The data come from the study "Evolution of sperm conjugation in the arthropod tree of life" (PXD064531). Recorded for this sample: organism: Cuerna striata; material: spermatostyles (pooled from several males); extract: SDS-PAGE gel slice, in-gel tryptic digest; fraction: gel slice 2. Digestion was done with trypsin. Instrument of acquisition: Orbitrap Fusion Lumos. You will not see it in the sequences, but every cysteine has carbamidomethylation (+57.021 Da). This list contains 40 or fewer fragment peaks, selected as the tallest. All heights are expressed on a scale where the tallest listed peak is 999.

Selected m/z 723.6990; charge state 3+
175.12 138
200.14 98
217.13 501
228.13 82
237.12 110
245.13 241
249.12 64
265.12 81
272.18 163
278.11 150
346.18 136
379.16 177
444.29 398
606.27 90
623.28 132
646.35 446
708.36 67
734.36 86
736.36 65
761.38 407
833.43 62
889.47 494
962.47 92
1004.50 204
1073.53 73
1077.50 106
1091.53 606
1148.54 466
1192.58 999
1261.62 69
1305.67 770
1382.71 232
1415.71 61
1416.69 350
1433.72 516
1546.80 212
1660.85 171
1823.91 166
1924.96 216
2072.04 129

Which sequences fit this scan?
#1 PFTYNIQLTSDKDSDAVVR 0.99

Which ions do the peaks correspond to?
  1192.58 y11
  1305.67 y12
  1091.53 y10
  1433.72 y13
  217.13 a2
  889.47 y8
  646.35 y6
  761.38 y7
  444.29 y4
  1416.69 y13-NH3
  245.13 b2
  1924.96 y17
  1546.80 y14
  1004.50 y9
  379.16 int(TYN)
  1660.85 y15
  1823.91 y16
  278.11 int(YN)
  175.12 y1
  346.18 b3
  623.28 b5
  2072.04 y18
  237.12 int(TY-CO)
  200.14 int(NI-CO)
  228.13 int(NI)
  265.12 int(TY)
  1073.53 y10-H2O
  708.36 y13-H2O^2
  736.36 b6
  249.12 int(FT)
  1415.71 y13-H2O

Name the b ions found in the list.
b2, b3, b5 and b6.

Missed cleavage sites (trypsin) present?
After K12; 1 in total.

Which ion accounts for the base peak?
The peak at m/z 1192.58 comes from y11, that is, the last 11 residues (TSDKDSDAVVR), charge 1+.